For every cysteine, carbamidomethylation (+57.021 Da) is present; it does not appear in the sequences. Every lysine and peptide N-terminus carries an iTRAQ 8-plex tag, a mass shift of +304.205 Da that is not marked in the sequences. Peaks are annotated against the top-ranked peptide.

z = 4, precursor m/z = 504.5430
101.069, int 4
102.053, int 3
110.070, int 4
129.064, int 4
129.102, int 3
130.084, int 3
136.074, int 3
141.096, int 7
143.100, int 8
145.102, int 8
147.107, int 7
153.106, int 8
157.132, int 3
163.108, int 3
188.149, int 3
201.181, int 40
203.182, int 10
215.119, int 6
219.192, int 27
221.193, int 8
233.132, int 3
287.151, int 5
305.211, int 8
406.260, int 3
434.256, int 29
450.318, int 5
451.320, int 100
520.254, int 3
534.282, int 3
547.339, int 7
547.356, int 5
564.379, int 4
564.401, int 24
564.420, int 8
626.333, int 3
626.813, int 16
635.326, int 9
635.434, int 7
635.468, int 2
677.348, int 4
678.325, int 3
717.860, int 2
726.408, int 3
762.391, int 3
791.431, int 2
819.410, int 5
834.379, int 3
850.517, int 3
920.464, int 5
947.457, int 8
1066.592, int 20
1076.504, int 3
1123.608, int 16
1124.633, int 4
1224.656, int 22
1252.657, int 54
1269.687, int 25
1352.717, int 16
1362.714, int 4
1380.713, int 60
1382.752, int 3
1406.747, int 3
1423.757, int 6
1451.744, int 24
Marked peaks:
m/z 451.320: y1
m/z 564.401: y2
m/z 635.434: y3
m/z 434.256: b1
m/z 547.339: b2
m/z 850.517: b4
m/z 1066.592: b6
m/z 1123.608: b7
m/z 1252.657: b8
m/z 1380.713: b9
m/z 1451.744: b10
m/z 726.408: y10-NH3 2+
m/z 1362.714: b9-H2O
m/z 717.860: b10-NH3 2+
m/z 406.260: a1
m/z 1224.656: a8
m/z 1352.717: a9
m/z 1423.757: a10
m/z 520.254: int. FRTD
m/z 305.211: intact tag
Peptide: EIFRTDGEQALK
Probability correct: 50%
Could also be: ELFRTDGEQALK, probability 50%
The sequence fits with Ile and with Leu.
Observed mass: 2014.143 Da

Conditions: The sample is from Arachis hypogaea. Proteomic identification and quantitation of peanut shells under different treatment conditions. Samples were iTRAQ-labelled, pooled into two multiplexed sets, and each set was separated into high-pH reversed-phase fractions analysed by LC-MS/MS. Proteins were subjected to digestion with trypsin. The data come from TripleTOF 5600.